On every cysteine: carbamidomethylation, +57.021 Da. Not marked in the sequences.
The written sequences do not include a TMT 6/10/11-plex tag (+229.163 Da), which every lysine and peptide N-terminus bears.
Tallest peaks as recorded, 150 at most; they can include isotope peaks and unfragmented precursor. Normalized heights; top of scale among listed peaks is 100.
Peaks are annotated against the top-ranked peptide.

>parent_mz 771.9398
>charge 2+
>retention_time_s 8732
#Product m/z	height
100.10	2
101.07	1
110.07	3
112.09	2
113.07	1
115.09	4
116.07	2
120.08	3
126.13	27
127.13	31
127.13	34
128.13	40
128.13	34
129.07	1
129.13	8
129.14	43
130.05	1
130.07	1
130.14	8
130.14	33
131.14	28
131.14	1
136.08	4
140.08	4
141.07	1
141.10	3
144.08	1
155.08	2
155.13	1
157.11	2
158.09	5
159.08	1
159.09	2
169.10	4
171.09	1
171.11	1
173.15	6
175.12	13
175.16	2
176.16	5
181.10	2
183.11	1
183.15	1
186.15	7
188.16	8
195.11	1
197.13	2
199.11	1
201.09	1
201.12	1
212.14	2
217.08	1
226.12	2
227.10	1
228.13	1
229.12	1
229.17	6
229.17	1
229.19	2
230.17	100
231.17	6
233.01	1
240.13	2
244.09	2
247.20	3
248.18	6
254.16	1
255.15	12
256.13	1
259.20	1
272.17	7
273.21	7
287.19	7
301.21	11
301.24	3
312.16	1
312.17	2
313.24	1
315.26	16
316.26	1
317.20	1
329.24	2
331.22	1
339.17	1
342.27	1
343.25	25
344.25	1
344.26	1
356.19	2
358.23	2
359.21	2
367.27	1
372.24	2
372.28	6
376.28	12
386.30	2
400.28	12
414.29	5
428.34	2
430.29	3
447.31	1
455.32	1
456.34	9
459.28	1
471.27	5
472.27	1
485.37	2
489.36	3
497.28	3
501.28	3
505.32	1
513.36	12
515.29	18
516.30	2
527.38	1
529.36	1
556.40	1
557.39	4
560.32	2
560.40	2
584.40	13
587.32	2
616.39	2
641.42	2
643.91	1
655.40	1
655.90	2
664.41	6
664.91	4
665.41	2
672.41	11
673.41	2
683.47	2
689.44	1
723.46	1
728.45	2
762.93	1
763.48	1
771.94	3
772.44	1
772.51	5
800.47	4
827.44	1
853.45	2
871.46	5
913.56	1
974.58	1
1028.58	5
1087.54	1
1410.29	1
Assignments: 101.07 = imm(Q), 112.09 = imm(R-NH3), 126.13 = reporter ion, 127.13 = reporter ion, 127.13 = reporter ion, 128.13 = reporter ion, 128.13 = reporter ion, 129.13 = reporter ion, 129.14 = reporter ion, 130.14 = reporter ion, 130.14 = reporter ion, 131.14 = reporter ion, 131.14 = reporter ion, 157.11 = y1-H2O, 158.09 = y1-NH3, 175.12 = y1, 230.17 = tag ion, 231.17 = tag ion iso1, 254.16 = y2-H2O, 255.15 = y2-NH3, 272.17 = y2, 315.26 = a1, 316.26 = a1 iso1, 343.25 = b1, 344.26 = b1 iso1, 356.19 = y3-NH3, 428.34 = a2, 456.34 = b2, 497.28 = y5-H2O, 515.29 = y5, 516.30 = y5 iso1, 557.39 = b3, 672.41 = b4, 673.41 = b4 iso1, 762.93 = precursor-H2O^2, 771.94 = precursor^2, 772.44 = precursor^2 iso1, 800.47 = b5, 853.45 = y8-H2O, 871.46 = y8, 913.56 = b6, 1028.58 = b7, 1087.54 = y10
Top candidate: LLTDQLDAATPR
Estimated confidence: near certain
Formula: C64[13C]4H116N17[15N]O22; Precursor error: +2.2 ppm; Bonds covered: 9 of 11; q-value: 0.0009; Precursor neutral mass: 1541.865 Da

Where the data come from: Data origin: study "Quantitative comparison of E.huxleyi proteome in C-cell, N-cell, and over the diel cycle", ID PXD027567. The material is from Emiliania huxleyi. Quantitative TMT proteomics of whole-cell Emiliania huxleyi proteome over a 24 hour light/dark cycle, and comparing calcifying C-cells with non-calcifying N-cells. The design samples time points across the diel cycle. The proteins had been digested by trypsin. Setup: Q Exactive HF, HCD.